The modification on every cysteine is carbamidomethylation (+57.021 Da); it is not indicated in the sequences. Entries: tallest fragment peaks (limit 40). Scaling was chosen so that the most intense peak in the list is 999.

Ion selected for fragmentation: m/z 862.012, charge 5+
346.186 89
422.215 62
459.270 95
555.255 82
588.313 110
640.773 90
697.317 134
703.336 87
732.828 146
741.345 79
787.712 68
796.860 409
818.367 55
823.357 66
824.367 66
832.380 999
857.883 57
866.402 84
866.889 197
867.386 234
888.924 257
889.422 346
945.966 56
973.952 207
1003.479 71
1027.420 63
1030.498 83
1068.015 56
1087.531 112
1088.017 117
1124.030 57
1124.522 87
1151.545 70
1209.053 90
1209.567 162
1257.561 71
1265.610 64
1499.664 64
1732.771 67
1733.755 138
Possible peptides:
* AAAHAFESNDHELAQAIIDGANITLPHGALTECYDELGN[Deamidated]R (prob. 85%)
* none of these (prob. 15%)
Elemental formula: C184H281N53O65S; Calculated mass: 4305.0033 Da; Share of listed intensity explained: 73%; Bond coverage: 16 of 39; Protein: Ubiquitin domain-containing protein 2 (UBTD2, Q8WUN7); Observed mass: 4305.024 Da; Order not fixed by the main ion series: A1-A5, F6-E12, G20-A21, T24-L25, H27-E32, Y34-R40
Ion assignments: 422.22 is b5, 555.26 is b16³⁺, 640.77 is b12²⁺, 697.32 is b13²⁺, 732.83 is b14²⁺, 796.86 is b15²⁺, 818.37 is y14²⁺, 832.38 is b16²⁺, 857.88 is y15-H2O²⁺, 866.89 is y15²⁺, 867.39 is y7, 888.92 is b17²⁺, 889.42 is b17²⁺+i, 973.95 is y17²⁺, 1027.42 is y8, 1030.50 is y18²⁺, 1087.53 is y19²⁺, 1124.03 is b22²⁺, 1124.52 is b22²⁺+i, 1151.55 is y21²⁺, 1209.05 is y22²⁺, 1265.61 is y23²⁺, 1732.77 is y15

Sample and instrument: The material is from Homo sapiens. Digestion: trypsin. Fragmentation was done with HCD.